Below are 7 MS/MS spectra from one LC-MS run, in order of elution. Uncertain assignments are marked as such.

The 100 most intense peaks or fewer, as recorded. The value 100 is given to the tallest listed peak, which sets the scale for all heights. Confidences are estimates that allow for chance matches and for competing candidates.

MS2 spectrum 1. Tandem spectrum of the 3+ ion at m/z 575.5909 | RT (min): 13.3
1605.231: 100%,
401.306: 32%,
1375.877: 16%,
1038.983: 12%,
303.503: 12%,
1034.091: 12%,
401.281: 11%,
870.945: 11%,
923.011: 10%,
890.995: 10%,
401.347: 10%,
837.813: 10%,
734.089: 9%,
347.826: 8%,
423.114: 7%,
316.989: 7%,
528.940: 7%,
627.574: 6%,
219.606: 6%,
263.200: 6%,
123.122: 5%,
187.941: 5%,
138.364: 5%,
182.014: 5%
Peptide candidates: not identified
Precursor neutral mass: 1723.751 Da

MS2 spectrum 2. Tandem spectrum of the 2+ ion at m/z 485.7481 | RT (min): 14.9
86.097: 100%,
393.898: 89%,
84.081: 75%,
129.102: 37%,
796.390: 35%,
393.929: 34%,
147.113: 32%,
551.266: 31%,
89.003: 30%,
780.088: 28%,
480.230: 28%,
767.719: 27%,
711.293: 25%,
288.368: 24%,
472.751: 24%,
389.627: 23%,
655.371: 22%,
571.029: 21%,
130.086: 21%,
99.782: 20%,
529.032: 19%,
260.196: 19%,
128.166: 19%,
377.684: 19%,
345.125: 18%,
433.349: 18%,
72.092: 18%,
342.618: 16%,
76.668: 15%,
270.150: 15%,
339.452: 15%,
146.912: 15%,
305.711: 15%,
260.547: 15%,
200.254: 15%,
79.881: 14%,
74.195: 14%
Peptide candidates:
1) RHADAC[+57.0215]LK, probability 75%
2) something unlisted, probability 25%
Precursor neutral mass: 969.482 Da
Ion assignments: y1 147.11, y2 260.20, b4 480.23, b5 551.27, b6 711.29, y1-18 129.10, y1-17 130.09, imm. K-17 84.08, imm. L/I 86.10

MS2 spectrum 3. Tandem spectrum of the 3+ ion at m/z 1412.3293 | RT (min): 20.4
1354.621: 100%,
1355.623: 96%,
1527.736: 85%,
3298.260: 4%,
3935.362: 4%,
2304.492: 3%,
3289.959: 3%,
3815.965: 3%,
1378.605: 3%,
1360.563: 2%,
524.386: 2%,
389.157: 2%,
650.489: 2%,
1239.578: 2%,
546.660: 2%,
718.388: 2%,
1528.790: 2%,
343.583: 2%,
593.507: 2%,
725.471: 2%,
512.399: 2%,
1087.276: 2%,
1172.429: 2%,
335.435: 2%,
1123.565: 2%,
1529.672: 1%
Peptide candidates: unknown
Precursor neutral mass: 4233.966 Da

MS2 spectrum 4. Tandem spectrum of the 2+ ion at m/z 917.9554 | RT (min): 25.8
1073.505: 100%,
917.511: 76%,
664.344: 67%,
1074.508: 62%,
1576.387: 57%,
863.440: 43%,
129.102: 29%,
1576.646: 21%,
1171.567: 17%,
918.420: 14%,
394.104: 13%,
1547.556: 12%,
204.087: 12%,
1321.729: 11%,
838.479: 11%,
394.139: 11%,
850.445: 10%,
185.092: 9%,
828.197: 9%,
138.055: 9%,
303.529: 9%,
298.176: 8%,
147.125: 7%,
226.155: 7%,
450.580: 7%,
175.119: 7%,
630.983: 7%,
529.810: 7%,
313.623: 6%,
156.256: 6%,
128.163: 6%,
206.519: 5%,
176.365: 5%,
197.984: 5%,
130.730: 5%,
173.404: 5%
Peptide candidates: no confident match
Precursor neutral mass: 1833.896 Da

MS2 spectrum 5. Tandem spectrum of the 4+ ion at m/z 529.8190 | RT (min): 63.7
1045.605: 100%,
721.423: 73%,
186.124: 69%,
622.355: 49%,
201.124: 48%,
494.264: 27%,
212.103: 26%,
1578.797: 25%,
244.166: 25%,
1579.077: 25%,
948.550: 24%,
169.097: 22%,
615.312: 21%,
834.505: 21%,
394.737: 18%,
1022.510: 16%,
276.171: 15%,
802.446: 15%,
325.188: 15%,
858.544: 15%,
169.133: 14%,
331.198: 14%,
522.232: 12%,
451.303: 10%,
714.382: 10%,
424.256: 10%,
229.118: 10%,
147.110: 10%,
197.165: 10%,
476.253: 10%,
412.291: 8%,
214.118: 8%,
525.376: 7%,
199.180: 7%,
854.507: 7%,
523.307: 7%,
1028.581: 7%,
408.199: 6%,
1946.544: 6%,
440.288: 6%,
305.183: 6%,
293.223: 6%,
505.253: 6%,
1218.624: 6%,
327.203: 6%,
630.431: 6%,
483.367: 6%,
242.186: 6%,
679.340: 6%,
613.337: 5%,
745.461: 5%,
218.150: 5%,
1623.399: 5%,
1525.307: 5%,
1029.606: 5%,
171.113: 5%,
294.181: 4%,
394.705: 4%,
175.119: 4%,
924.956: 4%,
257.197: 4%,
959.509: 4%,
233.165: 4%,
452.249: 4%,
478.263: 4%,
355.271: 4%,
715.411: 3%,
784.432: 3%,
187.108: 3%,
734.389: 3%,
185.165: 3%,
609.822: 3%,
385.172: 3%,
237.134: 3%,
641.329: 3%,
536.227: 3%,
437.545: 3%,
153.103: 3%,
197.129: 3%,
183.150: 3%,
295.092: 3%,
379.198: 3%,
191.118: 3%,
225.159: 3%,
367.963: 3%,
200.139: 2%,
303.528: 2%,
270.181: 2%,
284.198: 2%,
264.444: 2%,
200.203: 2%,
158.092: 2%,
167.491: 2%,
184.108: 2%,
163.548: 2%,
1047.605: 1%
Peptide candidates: not identified
Precursor neutral mass: 2115.247 Da
Several fragments fit a peptide of similar m/z: LKLGLPTADHVLGLPVGNHVYFSAK, charge 5, m/z 530.10; its peaks: y2 218.15, b2 242.19, y3 305.18, b3 355.27, b4 412.29, y4 452.25, b5 525.38, y5 615.31, y6 714.38, y9 1022.51, y11 1218.62

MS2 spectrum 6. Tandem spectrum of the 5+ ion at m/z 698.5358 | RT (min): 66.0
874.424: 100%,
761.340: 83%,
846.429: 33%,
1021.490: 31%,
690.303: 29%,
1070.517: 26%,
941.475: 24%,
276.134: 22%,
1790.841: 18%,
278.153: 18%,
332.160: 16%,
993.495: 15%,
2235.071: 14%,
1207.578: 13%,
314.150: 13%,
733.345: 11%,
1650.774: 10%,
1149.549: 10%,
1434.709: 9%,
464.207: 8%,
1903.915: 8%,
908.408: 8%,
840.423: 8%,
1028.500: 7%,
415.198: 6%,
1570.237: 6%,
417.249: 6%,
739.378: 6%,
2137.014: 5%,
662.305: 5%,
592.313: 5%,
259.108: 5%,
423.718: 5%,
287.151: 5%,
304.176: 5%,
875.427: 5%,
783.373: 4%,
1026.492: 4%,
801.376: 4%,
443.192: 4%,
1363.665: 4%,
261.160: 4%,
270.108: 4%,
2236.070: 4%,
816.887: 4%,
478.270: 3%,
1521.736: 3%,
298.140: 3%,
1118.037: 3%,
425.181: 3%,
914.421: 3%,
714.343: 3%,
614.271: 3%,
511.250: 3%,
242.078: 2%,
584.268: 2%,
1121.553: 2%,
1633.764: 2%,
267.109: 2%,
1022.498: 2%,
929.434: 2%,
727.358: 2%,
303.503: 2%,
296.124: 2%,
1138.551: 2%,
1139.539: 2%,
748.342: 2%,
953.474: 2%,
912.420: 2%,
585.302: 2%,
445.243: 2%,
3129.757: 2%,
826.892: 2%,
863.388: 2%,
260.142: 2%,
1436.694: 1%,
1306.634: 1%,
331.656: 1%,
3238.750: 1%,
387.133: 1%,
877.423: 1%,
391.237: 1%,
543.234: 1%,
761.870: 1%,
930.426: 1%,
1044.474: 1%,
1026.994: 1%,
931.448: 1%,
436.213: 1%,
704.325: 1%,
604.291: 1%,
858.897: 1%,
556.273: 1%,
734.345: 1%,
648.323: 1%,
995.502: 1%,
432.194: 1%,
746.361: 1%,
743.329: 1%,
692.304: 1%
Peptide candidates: not identified
Precursor neutral mass: 3487.643 Da

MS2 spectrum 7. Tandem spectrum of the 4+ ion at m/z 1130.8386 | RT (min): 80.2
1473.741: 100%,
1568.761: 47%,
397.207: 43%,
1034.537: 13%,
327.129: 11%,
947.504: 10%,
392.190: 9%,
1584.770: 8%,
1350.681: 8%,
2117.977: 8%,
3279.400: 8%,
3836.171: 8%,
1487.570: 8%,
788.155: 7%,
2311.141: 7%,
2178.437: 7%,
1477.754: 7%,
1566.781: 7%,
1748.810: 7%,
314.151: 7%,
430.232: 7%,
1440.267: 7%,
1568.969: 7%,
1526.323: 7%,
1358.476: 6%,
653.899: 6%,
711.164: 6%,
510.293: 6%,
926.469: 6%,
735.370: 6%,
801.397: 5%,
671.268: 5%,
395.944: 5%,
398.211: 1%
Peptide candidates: no peptide assigned
Precursor neutral mass: 4519.325 Da

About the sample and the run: Sample species: Schistosoma mansoni. Experimental condition: material: esophageal fragment; time: adult, 45 days after mouse infection. Digest: trypsin.